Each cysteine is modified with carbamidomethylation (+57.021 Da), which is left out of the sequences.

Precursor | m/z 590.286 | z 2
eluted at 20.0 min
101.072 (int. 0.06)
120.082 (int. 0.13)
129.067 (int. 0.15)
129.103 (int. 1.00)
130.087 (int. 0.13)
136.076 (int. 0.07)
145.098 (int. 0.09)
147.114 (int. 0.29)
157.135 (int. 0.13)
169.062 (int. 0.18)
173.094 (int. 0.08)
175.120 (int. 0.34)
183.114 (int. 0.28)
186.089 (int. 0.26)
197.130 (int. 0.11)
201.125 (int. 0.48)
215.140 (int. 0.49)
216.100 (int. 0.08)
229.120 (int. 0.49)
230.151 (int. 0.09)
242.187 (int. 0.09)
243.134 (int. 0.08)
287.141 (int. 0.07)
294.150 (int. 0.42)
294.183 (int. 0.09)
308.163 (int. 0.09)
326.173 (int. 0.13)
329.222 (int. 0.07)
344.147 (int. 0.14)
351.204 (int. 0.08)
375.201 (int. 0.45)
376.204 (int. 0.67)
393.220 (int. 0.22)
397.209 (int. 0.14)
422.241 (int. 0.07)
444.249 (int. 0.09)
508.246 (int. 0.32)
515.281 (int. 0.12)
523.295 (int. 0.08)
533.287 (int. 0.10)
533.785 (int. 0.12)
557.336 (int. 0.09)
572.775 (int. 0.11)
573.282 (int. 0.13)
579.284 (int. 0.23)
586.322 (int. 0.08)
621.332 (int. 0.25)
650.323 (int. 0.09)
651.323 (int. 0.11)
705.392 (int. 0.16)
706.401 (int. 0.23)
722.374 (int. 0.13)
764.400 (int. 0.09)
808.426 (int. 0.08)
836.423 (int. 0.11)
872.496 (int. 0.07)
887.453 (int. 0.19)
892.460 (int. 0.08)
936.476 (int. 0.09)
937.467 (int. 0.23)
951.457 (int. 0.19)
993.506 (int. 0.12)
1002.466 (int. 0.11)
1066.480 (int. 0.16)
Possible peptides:
1. LDDNTLDVM[Oxidation]K (confidence 0.99)
PTMs: oxidation on M9 | Formula: C48H82N12O20S | Share of listed intensity explained: 41% | Protein's organism: Homo sapiens | Residues whose order the peaks leave open: none
Fragment ions:
147.114  y1
294.150  y2
393.220  y3
508.246  y4
621.332  y5
722.374  y6
836.423  y7
951.457  y8
1066.480  y9
229.120  b2
344.147  b3
129.103  y1-H2O
130.087  y1-NH3
230.151  y2-CH4SO
329.222  y3-CH4SO
444.249  y4-CH4SO
557.336  y5-CH4SO
887.453  y8-CH4SO
201.125  a2

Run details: Sample species: Homo sapiens. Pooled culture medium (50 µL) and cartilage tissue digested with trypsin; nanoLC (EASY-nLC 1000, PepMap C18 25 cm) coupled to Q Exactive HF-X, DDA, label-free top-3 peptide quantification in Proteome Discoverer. Sample details: material: explant culture medium; clinical group: normal (Collins grade 0-1); treatment: mechanical injury + TNF-alpha/IL-6/sIL-6R; dose: 60% strain impact; 25 ng/mL TNF-alpha + 50 ng/mL IL-6 + 250 ng/mL sIL-6R; time: pooled medium days 3-21; medium: low-glucose phenol red-free DMEM. Protein cleavage by trypsin. The measurements used Q Exactive HF-X as the mass spectrometer and HCD for fragmentation.